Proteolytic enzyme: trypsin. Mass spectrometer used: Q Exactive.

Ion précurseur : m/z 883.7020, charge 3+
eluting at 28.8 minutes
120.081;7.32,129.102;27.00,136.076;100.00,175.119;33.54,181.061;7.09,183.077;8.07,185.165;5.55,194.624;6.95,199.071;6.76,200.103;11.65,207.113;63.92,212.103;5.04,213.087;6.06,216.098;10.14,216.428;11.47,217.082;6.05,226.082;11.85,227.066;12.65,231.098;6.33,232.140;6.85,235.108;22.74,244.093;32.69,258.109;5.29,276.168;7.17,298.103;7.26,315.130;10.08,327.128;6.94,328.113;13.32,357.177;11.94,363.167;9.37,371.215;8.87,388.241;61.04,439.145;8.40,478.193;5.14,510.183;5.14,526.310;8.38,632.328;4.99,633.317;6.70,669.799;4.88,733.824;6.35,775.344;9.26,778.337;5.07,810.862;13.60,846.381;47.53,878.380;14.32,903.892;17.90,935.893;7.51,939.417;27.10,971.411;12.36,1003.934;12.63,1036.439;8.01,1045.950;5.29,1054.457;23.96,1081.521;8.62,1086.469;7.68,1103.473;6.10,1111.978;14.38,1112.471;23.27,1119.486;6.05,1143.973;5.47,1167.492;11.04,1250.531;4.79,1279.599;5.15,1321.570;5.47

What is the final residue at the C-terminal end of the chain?
It is arginine (R).

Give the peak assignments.
175.12 -> y1, 388.24 -> y3, 194.62 -> y3^2, 669.80 -> y11^2, 733.82 -> y12^2, 878.38 -> y15^2, 935.89 -> y16^2, 971.41 -> y17^2, 1143.97 -> y20^2, 235.11 -> b2, 363.17 -> b3, 478.19 -> b4, 371.22 -> y3-NH3, 632.33 -> y5-H2O, 633.32 -> y5-NH3, 1119.49 -> y9-NH3, 1250.53 -> y10-NH3, 1321.57 -> y11-NH3, 846.38 -> y15-CH4SO^2, 903.89 -> y16-CH4SO^2, 939.42 -> y17-CH4SO^2, 1111.98 -> y20-CH4SO^2, 207.11 -> a2, 199.07 -> int DT-H2O, 200.10 -> int AQ, 213.09 -> int TE-H2O, 216.10 -> int QD-CO, 217.08 -> int DT, 231.10 -> int TE, 244.09 -> int QD, 258.11 -> int ADA, 315.13 -> int AQD, 120.08 -> immonium F, 136.08 -> immonium Y, 1112.47 -> y20-CH4SO^2+i

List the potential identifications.
YAQDTEADAAM(+15.99)QAMNNEEFDGRR
Reliability: confident
Other possibilities: none

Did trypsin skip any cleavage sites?
After R22; 1 in total.

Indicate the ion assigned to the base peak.
Assignment for m/z 136.076: immonium Y, i.e. the immonium ion of tyrosine.

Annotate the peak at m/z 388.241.
m/z 388.241 = y3; the last 3 residues (GRR), charge 1+.